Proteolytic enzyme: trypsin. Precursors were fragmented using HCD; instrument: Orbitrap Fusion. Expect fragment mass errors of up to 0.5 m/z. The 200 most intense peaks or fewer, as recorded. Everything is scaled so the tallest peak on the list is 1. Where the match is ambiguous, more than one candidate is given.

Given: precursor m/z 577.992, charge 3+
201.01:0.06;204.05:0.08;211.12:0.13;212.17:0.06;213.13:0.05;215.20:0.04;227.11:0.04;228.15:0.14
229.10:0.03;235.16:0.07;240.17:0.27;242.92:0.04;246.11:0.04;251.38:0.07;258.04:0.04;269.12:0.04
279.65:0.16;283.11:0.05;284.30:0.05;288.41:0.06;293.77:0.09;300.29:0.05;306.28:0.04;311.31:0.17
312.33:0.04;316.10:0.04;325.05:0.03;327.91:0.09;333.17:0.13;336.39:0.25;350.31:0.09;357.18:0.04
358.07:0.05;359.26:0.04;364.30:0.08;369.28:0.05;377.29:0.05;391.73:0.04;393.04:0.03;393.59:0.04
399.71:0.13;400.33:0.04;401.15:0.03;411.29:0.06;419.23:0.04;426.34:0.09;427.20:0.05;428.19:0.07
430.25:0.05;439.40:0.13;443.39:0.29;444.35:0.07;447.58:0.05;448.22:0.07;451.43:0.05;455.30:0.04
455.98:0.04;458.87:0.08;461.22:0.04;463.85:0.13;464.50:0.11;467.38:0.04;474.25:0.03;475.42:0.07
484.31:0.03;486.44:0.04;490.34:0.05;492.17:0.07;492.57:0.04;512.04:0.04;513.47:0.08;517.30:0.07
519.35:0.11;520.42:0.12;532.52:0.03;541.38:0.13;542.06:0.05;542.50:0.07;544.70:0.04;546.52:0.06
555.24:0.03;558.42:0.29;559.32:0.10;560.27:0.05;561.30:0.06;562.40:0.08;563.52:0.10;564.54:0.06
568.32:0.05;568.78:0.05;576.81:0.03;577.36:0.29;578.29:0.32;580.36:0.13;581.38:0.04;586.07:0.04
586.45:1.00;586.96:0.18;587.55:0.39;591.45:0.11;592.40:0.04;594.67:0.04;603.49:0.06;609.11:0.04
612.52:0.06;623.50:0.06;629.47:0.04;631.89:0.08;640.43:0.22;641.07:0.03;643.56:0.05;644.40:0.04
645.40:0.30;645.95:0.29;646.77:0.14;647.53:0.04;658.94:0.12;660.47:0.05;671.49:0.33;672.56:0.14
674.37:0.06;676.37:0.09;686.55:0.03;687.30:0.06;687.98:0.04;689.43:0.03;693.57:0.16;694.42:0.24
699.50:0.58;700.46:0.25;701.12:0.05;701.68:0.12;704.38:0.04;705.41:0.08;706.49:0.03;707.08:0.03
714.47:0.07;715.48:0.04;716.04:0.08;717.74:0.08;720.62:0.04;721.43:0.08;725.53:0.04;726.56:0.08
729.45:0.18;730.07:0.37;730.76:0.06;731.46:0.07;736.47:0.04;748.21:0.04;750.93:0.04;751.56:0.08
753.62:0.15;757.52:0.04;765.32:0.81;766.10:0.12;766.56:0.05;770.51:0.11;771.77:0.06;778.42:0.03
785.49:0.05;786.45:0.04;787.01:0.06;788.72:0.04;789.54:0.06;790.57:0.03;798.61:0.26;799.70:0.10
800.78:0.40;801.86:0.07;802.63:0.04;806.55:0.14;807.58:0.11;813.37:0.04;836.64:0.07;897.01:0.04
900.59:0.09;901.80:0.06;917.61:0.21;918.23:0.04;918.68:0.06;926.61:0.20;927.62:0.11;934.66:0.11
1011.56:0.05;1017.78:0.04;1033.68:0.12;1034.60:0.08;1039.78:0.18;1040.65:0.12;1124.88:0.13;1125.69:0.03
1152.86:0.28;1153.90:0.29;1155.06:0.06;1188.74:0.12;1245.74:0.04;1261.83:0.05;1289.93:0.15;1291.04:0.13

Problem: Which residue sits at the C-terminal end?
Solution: Asparagine, i.e. N.

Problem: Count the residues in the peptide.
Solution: 16 amino acid residues.

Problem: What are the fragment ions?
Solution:
ion	m/z
y5	443.39
y6 +H	580.36
y7 +L	693.57
y8 +L	806.55
y9 +Q	934.66
y10 +V	1033.68
b4	439.40
b5 +F	586.45
b5²⁺	293.77
b6 +I	699.50
b6²⁺	350.31
b7 +V	798.61
b8 +Q	926.61
b8²⁺	463.85
b9 +L	1039.78
b9²⁺	520.42
b10 +L	1152.86
b11 +H	1289.93
b13²⁺ +PA	729.45
b14²⁺ +A	765.32
b15²⁺ +A	800.78
y5-NH3	426.34
y6-H2O	562.40
y9-NH3	917.61
a5	558.42
a6	671.49
y5+i	444.35
y6+i	581.38
b6+i	700.46
b7+i	799.70
b8+i	927.62
y10+i	1034.60
b9+i	1040.65
b11+i	1291.04

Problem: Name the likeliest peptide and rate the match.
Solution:
- ARPNFIVQLLHPAAAN - almost certain, 99%

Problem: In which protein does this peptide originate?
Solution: ATP-dependent RNA helicase DEAH11, chloroplastic (At4g01020, P0CE10), residues 80 to 95; the same sequence is also encoded elsewhere (other genes: 7).

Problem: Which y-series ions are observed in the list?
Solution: y5, y6, y7, y8, y9 and y10.

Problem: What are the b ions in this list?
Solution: b4, b5, b6, b7, b8, b9, b10, b11, b13, b14 and b15.